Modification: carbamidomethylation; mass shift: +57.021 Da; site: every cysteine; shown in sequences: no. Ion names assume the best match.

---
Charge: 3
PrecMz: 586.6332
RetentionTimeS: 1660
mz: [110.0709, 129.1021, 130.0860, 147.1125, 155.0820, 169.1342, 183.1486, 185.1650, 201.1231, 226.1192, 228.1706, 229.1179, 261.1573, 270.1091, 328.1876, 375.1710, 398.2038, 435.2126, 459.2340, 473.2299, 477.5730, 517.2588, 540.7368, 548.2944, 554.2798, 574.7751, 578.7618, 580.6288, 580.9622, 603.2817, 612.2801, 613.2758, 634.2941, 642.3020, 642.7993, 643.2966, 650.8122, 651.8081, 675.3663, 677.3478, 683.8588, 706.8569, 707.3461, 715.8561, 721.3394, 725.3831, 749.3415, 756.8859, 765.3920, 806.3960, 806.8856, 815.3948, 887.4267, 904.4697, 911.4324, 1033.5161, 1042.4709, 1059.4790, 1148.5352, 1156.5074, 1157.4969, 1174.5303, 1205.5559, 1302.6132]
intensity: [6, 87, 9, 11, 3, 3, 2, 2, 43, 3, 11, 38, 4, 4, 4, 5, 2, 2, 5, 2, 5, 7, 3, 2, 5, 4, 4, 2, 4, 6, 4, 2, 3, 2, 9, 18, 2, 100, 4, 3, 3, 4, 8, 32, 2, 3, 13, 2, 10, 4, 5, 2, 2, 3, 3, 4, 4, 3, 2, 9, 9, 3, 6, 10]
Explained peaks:
651.8081	y(11)++
129.1021	y(1)-H2O
201.1231	a(2)
229.1179	b(2)
715.8561	y(12)++
643.2966	y(11)-NH3++
228.1706	VK internal
147.1125	y(1)
765.3920	y(13)++
1302.6132	y(11)
642.7993	y(11)-H2O++
130.0860	y(1)-NH3
707.3461	y(12)-NH3++
517.2588	y(8)++
603.2817	y(10)++
1205.5559	y(10)
477.5730	y(12)+++
375.1710	y(3)-NH3
261.1573	y(2)
706.8569	y(12)-H2O++
328.1876	b(3)
580.9622	parent-NH3+++
1033.5161	y(8)
806.3960	b(14)++
574.7751	y(9)++
270.1091	PGD internal
725.3831	b(7)
683.8588	b(12)++
904.4697	y(7)
155.0820	PG internal
677.3478	y(5)
1148.5352	y(9)
548.2944	y(14)+++
756.8859	y(13)-NH3++
580.6288	parent-H2O+++
887.4267	y(7)-NH3
398.2038	KPGD internal
Best hit: DLVKPGDENLREMNK (high, 99%)
Modifications: none
Elemental formula: C73H124N22O26S
Mass error: -0.0 ppm
Matched intensity: 82%
Cleavages seen: 12 of 14
Order taken from the database: N9-L10, R11-E12

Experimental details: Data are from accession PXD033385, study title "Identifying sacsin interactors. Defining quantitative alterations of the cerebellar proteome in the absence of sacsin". The study's record names Homo sapiens and Mus musculus. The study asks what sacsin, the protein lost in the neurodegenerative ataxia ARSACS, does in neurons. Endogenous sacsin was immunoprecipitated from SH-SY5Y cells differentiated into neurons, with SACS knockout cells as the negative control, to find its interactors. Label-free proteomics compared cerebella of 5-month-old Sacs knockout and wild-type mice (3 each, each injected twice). Conditions of this sample: strain: C57BL/6; material: cerebellum; genotype: Sacs knockout; extract: whole tissue lysate (8 M urea); method: Orbitrap Exploris 480. Protease for the digest: trypsin. The technique used to fragment the peptides was HCD.